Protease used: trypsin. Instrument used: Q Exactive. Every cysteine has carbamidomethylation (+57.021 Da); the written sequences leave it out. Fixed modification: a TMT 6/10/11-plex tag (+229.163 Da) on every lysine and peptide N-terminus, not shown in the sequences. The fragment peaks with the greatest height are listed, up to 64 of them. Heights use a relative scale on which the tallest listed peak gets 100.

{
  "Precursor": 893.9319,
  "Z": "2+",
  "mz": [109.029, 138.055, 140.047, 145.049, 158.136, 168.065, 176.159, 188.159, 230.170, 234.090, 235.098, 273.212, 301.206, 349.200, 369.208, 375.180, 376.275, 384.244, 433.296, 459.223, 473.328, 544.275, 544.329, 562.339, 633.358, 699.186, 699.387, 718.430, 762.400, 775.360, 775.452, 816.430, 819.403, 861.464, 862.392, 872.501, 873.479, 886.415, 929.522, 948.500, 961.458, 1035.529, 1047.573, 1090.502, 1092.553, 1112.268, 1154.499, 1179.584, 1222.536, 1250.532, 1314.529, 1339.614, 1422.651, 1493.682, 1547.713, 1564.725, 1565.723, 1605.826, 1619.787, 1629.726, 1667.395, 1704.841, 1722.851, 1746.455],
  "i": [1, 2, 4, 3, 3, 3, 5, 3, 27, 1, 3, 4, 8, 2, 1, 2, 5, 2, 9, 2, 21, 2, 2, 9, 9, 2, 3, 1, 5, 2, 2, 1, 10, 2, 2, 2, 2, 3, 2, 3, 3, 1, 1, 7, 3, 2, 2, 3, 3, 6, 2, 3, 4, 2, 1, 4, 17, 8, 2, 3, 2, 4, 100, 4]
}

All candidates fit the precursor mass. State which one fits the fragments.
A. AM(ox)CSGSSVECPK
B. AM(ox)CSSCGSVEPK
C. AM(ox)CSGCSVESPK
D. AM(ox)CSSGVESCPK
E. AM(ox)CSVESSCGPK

The answer is A, AM(ox)CSGSSVECPK.

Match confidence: 99%
Labelled peaks: 230.170 (cleaved tag) | 473.328 (y2) | 633.358 (y3) | 301.206 (b1) | 1090.502 (b9-CH4SO) | 1250.532 (b10-CH4SO) | 376.275 (y1) | 762.400 (y4) | 1422.651 (y11-CH4SO) | 273.212 (a1) | 1179.584 (y9) | 948.500 (y6) | 961.458 (b8-CH4SO) | 1339.614 (y10) | 1092.553 (y8) | 384.244 (b2-CH4SO) | 1154.499 (b9) | 862.392 (b7-CH4SO) | 1314.529 (b10) | 544.275 (b3-CH4SO) | 775.360 (b6-CH4SO) | 861.464 (y5) | 1035.529 (y7)